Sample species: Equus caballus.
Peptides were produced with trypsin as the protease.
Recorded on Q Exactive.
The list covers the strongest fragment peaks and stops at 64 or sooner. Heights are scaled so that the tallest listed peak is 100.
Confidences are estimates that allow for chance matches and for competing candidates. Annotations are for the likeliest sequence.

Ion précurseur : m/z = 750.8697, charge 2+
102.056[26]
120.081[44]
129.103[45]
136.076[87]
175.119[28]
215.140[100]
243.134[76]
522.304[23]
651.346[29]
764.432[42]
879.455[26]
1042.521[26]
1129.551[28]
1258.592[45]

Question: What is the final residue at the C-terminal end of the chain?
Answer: Arginine, symbol R.

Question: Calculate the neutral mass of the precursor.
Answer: 1499.725 Da, calculated as (m/z − 1.00728) × 2.

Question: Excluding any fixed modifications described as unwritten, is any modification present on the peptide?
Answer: Negative.

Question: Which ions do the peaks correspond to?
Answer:
* 175.119 = y1
* 522.304 = y4
* 651.346 = y5
* 764.432 = y6
* 879.455 = y7
* 1042.521 = y8
* 1129.551 = y9
* 1258.592 = y10
* 243.134 = b2
* 215.140 = a2
* 102.056 = E immonium
* 120.081 = F immonium
* 136.076 = Y immonium

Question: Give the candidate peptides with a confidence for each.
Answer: LEESYDLESFLR (secure)

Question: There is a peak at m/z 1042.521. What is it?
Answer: The peak at m/z 1042.521 belongs to y8, i.e. the last 8 residues (YDLESFLR), charge 1+.

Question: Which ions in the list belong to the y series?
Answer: y1, y4, y5, y6, y7, y8, y9 and y10.

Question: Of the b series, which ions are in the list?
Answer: b2.